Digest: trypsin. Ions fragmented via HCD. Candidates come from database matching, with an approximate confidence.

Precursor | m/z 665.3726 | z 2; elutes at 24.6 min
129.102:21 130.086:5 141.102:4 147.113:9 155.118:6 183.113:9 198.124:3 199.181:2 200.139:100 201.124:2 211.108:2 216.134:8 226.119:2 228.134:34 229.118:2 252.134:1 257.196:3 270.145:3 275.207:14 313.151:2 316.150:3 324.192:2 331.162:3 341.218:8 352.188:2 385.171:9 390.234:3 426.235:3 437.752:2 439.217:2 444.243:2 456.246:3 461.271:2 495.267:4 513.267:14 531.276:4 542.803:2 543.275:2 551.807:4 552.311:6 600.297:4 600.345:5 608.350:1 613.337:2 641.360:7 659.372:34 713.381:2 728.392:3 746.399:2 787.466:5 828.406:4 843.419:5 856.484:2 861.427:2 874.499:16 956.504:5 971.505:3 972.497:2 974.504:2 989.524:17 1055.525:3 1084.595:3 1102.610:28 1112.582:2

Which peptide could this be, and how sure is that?
1. NILDSKPTAN(+0.98)KK, 99%

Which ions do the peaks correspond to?
y1	147.11
y2	275.21
y3	390.23
y4	461.27
y6	659.37
y7	787.47
y8	874.50
y8^2	437.75
y9	989.52
y9^2	495.27
y10	1102.61
y10^2	551.81
y11^2	608.35
b2	228.13
b3	341.22
b4	456.25
b5	543.28
y1-H2O	129.10
y1-NH3	130.09
y2-H2O	257.20
y4-NH3	444.24
y6-H2O	641.36
y8-H2O	856.48
y9-NH3	972.50
y10-H2O	1084.60
y10-H2O^2	542.80
b2-NH3	211.11
b3-NH3	324.19
b4-NH3	439.22
b8-H2O^2	426.24
a2	200.14
int(SK-H2O)	198.12
int(LD-CO)	201.12
int(SK)	216.13
int(LD)	229.12
int(PTA-H2O)	252.13
int(PTA)	270.15
int(DSK-H2O)	313.15
int(LDS)	316.15
int(DSK)	331.16
int(PTAN(+0.98))	385.17
int(PTAN(+0.98)K)	513.27

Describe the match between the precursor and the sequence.
The calculated m/z equals 665.3723; accordingly, the error equals +0.5 ppm.

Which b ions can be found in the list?
b2, b3, b4 and b5.